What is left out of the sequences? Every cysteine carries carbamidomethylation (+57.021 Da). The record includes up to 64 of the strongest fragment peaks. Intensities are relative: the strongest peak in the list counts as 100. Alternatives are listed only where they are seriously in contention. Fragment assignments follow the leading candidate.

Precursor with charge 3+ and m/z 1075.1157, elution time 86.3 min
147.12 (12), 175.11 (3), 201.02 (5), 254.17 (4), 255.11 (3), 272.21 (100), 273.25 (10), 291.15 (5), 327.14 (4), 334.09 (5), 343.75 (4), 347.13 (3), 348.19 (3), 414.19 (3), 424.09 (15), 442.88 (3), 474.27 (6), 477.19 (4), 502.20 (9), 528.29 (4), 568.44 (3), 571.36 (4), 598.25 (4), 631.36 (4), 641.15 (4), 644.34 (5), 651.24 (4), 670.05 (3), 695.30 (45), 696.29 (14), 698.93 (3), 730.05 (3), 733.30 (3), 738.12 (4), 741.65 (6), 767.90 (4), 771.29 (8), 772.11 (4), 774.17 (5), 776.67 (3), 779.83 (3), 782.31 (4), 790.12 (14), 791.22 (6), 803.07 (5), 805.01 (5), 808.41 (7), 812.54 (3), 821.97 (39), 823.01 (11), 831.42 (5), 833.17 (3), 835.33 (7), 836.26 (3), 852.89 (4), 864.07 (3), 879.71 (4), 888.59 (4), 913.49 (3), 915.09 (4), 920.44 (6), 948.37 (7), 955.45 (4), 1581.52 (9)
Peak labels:
y1: 175.11
y2-H2O: 254.17
y2: 272.21
y10++: 571.36
y5: 598.25
y6: 695.30
y6 iso1: 696.29
y7: 808.41
y14++: 821.97
b16++: 888.59
y8: 955.45
b14: 1581.52
Call: FSDGQHCSSVCSNDPPCFSVM(+15.99)IPPNDPR
Probability correct: 0.90
PTMs: oxidation on M21
Molecular formula: C133H199N39O47S4
Monoisotopic mass: 3222.3263 Da
Cleavages seen: 9 of 27
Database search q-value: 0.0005
Protein: Peroxidasin homolog (Pxdn, Q3UQ28)
Location: 838-865
Species: Mus musculus
Precursor neutral mass: 3222.325 Da
Order taken from the database: F1-D14, C17-F18, S19-V20, P24-D26

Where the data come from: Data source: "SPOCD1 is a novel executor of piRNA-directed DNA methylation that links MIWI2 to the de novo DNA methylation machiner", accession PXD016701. The biological source of the sample is Mus musculus. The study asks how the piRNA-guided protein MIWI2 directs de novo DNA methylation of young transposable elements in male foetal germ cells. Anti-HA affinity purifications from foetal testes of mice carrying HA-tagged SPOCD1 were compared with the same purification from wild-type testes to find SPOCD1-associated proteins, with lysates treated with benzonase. Experimental condition: material: foetal testis; time: embryonic day 16.5; genotype: wild type; treatment: benzonase; extract: anti-HA immunoprecipitation. Cleaved with trypsin. Instrument: Orbitrap Fusion Lumos, HCD. Fragment m/z values are accurate only to about 0.5.